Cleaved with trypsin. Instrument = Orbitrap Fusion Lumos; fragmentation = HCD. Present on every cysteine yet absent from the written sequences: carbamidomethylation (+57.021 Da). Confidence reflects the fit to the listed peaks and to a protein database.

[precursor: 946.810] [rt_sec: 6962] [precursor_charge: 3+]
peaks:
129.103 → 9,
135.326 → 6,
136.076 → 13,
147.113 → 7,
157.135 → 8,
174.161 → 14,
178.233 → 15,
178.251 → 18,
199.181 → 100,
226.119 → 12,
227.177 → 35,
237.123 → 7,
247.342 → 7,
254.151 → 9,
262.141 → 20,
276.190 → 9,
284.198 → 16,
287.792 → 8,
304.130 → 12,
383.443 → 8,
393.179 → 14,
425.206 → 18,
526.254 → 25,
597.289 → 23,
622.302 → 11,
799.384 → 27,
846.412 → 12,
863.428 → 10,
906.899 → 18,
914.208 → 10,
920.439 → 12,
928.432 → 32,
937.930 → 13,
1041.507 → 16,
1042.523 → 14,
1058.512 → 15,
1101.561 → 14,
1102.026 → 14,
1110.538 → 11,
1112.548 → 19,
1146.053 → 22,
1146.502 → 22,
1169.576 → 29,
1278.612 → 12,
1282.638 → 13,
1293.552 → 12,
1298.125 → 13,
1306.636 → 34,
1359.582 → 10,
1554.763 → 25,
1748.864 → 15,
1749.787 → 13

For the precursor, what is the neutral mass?
2837.408 Da, from (m/z − 1.00728) × 3.

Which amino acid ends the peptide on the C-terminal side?
Lysine (K)

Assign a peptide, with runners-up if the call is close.
IIGTYAQTELGHGTNLGAIETTATYDK, 99%

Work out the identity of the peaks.
y1 147.113 | y2 262.141 | y3 425.206 | y4 526.254 | y5 597.289 | y7 799.384 | y8 928.432 | y9 1041.507 | y10 1112.548 | y11 1169.576 | y12 1282.638 | y15 1554.763 | y16 2+ 846.412 | y17 1748.864 | y21 2+ 1110.538 | y22 2+ 1146.053 | y25 2+ 1306.636 | b2 227.177 | b3 284.198 | y1-H2O 129.103 | y21-NH3 2+ 1102.026 | y25-NH3 2+ 1298.125 | a2 199.181 | int. GTYA 393.179 | imm Y 136.076

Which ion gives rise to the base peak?
Ion a2 is the peak at m/z 199.181: the first 2 residues (II), charge 1+, minus CO.

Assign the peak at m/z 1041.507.
The m/z 1041.507 peak is y9, meaning the last 9 residues (IETTATYDK), charge 1+.

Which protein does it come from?
Probable acyl-coenzyme A oxidase acox-1.5 (acox-1.5, P34355), residues 144 to 170.